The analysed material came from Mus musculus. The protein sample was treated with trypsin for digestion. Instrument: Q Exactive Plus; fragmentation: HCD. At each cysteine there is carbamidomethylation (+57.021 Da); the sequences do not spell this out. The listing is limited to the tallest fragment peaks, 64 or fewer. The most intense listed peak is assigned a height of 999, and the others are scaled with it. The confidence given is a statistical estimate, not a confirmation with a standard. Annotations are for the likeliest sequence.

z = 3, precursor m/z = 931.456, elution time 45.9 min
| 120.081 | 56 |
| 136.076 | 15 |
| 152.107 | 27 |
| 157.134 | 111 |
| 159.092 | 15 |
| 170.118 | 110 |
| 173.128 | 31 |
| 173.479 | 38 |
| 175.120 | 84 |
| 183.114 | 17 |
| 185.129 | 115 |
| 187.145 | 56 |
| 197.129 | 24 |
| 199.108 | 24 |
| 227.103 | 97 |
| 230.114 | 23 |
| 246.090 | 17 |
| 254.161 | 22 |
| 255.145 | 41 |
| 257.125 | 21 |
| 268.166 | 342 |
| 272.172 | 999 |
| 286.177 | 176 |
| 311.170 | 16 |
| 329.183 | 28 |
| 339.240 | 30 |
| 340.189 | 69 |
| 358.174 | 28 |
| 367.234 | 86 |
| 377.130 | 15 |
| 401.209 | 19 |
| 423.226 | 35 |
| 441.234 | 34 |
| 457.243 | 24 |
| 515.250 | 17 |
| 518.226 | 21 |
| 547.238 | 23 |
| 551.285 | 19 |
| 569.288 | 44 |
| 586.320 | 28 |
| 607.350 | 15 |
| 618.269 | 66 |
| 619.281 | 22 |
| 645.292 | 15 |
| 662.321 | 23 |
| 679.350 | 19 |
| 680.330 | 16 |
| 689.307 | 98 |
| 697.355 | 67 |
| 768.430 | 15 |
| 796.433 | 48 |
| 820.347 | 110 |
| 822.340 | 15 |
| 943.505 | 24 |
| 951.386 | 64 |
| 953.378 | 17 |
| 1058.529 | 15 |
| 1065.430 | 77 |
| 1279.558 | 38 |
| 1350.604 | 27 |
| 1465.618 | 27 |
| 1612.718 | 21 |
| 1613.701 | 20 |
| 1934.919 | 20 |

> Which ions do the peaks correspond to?
175.120 (y1), 272.172 (y2), 618.269 (y5), 689.307 (y6), 820.347 (y7), 951.386 (y8), 1065.430 (y9), 1279.558 (y10), 1350.604 (y11), 1465.618 (y12), 185.129 (b2), 286.177 (b3), 254.161 (y2-H2O), 255.145 (y2-NH3), 268.166 (b3-H2O), 367.234 (b4-H2O), 157.134 (a2), 197.129 (internal VP), 199.108 (internal PE-CO), 227.103 (internal PE), 230.114 (internal TQ), 246.090 (internal NM), 257.125 (internal QQ), 329.183 (internal K[+86.0368]N), 340.189 (internal PEL), 358.174 (internal TQQ), 377.130 (internal NMM), 441.234 (internal PELT), 457.243 (internal TQQV), 515.250 (internal DAK[+86.0368]N), 697.355 (internal PELTQQ), 120.081 (Imm-F)

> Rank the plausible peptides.
ALTVPELTQQVFDAK[+86.0368]NMMAACDPR, 0.90